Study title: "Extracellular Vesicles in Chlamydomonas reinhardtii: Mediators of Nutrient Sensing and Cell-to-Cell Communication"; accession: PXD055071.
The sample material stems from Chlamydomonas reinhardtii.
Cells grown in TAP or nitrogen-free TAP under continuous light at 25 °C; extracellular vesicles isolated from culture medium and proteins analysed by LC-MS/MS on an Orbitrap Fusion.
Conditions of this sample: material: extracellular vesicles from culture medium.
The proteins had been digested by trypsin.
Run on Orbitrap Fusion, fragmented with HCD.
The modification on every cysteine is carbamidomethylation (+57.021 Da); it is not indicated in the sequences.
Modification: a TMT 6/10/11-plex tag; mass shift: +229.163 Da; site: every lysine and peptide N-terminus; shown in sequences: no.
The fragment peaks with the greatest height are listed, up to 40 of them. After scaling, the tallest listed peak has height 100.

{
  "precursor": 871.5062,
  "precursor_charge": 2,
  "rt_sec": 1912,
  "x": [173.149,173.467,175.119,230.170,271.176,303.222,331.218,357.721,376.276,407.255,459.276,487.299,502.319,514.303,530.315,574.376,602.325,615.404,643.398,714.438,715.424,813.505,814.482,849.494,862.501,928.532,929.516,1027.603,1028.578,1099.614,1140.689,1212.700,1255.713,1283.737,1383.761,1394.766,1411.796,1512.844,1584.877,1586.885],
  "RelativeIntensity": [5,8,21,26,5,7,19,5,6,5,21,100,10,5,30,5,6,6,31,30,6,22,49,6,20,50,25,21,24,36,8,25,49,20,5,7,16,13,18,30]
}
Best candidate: TQALAVDVLDAGALR
How sure: 0.99
Mods: only the fixed ones; Chemical formula: C73[13C]4H133N20[15N]O24; Monoisotopic mass: 1740.9937 Da; Matched intensity: 86%; Backbone bonds with an ion: 12 of 14; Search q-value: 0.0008; Organism: Chlamydomonas reinhardtii; Neutral mass: 1740.998 Da; Residues whose order the peaks leave open: A11-G12, A13-L14
Fragment matches: {"175.12": "y1", "230.17": "cleaved tag", "271.18": "y2-NH3", "303.22": "a1", "331.22": "b1", "459.28": "b2", "487.30": "y5", "502.32": "a3", "530.32": "b3", "602.33": "y6", "615.40": "a4", "643.40": "b4", "714.44": "b5", "813.51": "b6", "814.48": "y8", "862.50": "precursor-H2O²⁺", "928.53": "b7", "929.52": "y9", "1027.60": "b8", "1028.58": "y10", "1099.61": "y11", "1140.69": "b9", "1212.70": "y12", "1255.71": "b10", "1283.74": "y13", "1383.76": "b12", "1394.77": "y14-NH3", "1411.80": "y14"}